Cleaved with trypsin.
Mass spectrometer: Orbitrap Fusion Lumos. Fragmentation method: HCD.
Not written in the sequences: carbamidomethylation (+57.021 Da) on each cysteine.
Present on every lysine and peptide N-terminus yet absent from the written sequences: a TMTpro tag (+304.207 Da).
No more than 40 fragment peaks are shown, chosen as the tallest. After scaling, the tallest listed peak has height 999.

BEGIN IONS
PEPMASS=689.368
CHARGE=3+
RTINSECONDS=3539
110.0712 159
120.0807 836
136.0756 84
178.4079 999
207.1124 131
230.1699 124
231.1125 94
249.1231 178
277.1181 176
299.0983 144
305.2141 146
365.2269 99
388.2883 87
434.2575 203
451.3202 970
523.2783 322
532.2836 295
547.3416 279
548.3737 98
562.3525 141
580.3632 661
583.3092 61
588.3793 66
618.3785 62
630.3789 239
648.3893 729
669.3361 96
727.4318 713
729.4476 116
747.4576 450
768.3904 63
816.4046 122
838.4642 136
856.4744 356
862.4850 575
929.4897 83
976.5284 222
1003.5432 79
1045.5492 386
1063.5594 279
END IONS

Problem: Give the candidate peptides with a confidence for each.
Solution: {"ELTVDNSFEFEK": "almost certain"}

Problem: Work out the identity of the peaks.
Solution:
  451.3202 y1
  580.3632 y2
  727.4318 y3
  856.4744 y4
  1003.5432 y5
  434.2575 b1
  547.3416 b2
  648.3893 b3
  747.4576 b4
  862.4850 b5
  976.5284 b6
  1063.5594 b7
  562.3525 y2-H2O
  838.4642 y4-H2O
  630.3789 b3-H2O
  729.4476 b4-H2O
  1045.5492 b7-H2O
  249.1231 FE-CO internal
  277.1181 FE internal
  120.0807 Imm-F
  305.2141 cleaved tag

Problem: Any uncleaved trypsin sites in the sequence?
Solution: No, none.

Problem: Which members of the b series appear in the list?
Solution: b1, b2, b3, b4, b5, b6 and b7.